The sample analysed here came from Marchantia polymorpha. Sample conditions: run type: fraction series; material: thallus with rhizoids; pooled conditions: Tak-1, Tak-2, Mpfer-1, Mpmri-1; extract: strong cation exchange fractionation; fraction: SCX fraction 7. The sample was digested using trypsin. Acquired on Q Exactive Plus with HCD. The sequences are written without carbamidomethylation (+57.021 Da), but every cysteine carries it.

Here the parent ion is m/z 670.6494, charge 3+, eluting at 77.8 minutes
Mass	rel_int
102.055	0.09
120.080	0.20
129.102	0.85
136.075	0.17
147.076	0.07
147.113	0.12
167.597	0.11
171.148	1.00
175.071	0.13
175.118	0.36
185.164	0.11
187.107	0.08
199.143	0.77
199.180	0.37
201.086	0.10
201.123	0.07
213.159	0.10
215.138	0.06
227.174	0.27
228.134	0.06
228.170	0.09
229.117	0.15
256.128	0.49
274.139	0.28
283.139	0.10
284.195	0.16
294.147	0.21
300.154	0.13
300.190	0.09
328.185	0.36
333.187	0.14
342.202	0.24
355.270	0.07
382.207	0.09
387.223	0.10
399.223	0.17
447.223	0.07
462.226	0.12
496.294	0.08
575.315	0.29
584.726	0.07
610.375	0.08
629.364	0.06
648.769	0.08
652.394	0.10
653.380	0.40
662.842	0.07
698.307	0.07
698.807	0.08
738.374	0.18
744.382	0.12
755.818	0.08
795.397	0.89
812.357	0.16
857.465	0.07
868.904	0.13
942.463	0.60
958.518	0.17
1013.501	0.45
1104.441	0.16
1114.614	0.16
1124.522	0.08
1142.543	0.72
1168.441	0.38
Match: SSVLLDVKPW(ox)DDETDM(ox)K
Est. probability: 65%
Other contenders: none close
Neutral mass: 2008.926 Da
Peak identities: y1 at 147.113, y2 at 294.147, y9 at 1168.441, y9^2+ at 584.726, y10^2+ at 648.769, y11^2+ at 698.307, y12^2+ at 755.818, y13^2+ at 812.357, y14^2+ at 868.904, b2 at 175.071, b3 at 274.139, b4 at 387.223, y1-H2O at 129.102, y9-CH4SO at 1104.441, b3-H2O at 256.128, a2 at 147.076, imm. E at 102.055, y11^2+ M+1 at 698.807